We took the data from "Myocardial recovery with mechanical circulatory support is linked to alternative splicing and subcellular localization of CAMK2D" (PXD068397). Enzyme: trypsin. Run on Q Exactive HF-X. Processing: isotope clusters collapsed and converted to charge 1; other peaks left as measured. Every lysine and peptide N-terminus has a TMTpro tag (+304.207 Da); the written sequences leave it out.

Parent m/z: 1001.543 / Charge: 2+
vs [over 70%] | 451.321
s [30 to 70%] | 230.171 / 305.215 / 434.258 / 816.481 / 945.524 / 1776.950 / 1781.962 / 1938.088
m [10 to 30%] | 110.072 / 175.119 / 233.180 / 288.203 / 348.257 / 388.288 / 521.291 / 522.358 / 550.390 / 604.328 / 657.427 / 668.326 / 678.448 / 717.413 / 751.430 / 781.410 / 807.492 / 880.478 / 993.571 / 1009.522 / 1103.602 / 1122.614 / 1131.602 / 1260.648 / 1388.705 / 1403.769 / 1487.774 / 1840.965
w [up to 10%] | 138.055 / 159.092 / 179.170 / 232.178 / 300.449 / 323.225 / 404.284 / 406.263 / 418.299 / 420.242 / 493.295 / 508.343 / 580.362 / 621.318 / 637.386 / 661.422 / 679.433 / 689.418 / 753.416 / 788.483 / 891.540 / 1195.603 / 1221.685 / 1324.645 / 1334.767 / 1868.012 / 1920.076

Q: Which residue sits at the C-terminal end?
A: K, lysine.

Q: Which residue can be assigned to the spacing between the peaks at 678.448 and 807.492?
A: Gap: 129.044 | Match: glutamate (E) | Residue mass: 129.043

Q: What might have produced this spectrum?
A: {"ESM(ox)LVEWEQVK": "99%"}

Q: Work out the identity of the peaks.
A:
mz,ion
159.09,W immonium
305.22,tag ion
406.26,a1
434.26,b1
451.32,y1
493.30,a2
521.29,b2
550.39,y2
604.33,b3-CH4SO
661.42,y3-NH3
668.33,b3
678.45,y3
717.41,b4-CH4SO
753.42,a4
781.41,b4
807.49,y4
816.48,b5-CH4SO
880.48,b5
945.52,b6-CH4SO
993.57,y5
1009.52,b6
1122.61,y6
1131.60,b7-CH4SO
1195.60,b7
1221.69,y7
1260.65,b8-CH4SO
1324.65,b8
1334.77,y8
1388.71,b9-CH4SO
1487.77,b10-CH4SO

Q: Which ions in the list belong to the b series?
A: b1, b2, b3, b4, b5, b6, b7 and b8.

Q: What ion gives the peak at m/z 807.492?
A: The peak at m/z 807.492 comes from y4, that is, the last 4 residues (EQVK), charge 1+.

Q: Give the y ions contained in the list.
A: y1, y2, y3, y4, y5, y6, y7 and y8.